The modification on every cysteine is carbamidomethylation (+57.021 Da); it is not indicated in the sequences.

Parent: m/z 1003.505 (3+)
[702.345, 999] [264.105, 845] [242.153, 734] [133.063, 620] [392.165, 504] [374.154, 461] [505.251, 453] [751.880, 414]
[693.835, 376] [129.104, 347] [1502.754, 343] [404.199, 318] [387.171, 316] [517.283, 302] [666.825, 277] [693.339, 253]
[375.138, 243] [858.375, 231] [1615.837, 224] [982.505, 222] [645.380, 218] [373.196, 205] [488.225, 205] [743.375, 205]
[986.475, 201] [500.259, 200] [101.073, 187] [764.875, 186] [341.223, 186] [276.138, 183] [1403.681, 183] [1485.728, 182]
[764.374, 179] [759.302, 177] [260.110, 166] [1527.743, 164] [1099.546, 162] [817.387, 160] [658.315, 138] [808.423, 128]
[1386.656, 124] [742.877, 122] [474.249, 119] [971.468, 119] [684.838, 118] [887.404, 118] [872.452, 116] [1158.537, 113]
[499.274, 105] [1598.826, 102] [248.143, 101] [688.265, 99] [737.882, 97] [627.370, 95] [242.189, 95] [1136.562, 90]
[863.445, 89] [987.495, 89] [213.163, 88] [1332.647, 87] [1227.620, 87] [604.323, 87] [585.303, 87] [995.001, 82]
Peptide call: DAEIRPGSM[Oxidation]GQPLLPEFTHVIDDNGQR
Assignment confidence: 60%
Observed mass: 3007.493 Da
Interpreted peaks: Imm-Q at 101.073 | y4 at 474.249 | b5 at 585.303 | b13++ at 684.838 | y13++ at 764.374 | y13++ iso1 at 764.875 | y7 at 817.387 | y10-H2O at 1136.562 | b11 at 1158.537 | y13 at 1527.743

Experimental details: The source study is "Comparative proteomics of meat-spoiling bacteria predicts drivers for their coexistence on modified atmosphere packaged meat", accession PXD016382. Sample conditions: material: bacterial cells; medium: meat simulation medium; time: exponential growth phase. The digestion used trypsin. Spectra were acquired by HCD fragmentation; the instrument was Q Exactive HF-X.